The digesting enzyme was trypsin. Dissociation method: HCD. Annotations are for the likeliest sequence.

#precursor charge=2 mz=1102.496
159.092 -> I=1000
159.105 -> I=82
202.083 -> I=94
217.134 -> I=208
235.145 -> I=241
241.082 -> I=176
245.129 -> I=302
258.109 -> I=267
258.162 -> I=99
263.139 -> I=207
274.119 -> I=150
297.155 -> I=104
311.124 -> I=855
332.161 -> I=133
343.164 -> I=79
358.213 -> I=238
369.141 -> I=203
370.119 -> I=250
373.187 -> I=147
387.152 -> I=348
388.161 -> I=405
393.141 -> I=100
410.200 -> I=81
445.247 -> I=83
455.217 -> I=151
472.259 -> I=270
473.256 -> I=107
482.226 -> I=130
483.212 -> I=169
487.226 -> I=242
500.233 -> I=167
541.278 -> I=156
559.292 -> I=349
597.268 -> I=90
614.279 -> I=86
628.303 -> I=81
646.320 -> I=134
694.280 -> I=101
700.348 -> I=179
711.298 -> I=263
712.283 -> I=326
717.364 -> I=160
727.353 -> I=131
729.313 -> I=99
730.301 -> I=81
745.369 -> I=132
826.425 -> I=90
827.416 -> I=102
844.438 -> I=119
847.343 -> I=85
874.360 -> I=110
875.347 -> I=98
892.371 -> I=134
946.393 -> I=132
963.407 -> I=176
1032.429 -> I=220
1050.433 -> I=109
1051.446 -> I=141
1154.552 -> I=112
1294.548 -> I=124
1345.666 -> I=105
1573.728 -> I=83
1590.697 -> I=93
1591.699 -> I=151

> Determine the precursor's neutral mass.
Take the m/z, subtract 1.00728, multiply what remains by 2, and you get 2202.977 Da.

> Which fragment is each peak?
y2 = 311.124, y9 = 1154.552, y13 = 1590.697, b2 = 258.109, b3 = 387.152, b4 = 500.233, b5 = 614.279, b6 = 729.313, b7 = 892.371, b8 = 963.407, b9 = 1050.433, b11 = 1294.548, b2-NH3 = 241.082, b3-H2O = 369.141, b4-H2O = 482.226, b4-NH3 = 483.212, b6-H2O = 711.298, b6-NH3 = 712.283, b7-H2O = 874.360, b7-NH3 = 875.347, b9-H2O = 1032.429, b14-NH3 = 1591.699, internal-NS = 202.083, internal-PF-CO = 217.134, internal-VY-CO = 235.145, internal-PF = 245.129, internal-VY = 263.139, internal-SW = 274.119, internal-SPF = 332.161, internal-IND = 343.164, internal-PFI = 358.213, internal-SWV = 373.187, internal-NSW = 388.161, internal-NDY = 393.141, internal-SPFI = 445.247, internal-PFIN = 472.259, internal-PFINS = 559.292, internal-PFINSW = 745.369, immonium W = 159.092, b9 isotope = 1051.446

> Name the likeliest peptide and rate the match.
QEEINDYASPFINSWVYE - 99%

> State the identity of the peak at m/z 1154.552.
The peak at m/z 1154.552 is y9: the last 9 residues (PFINSWVYE), charge 1+.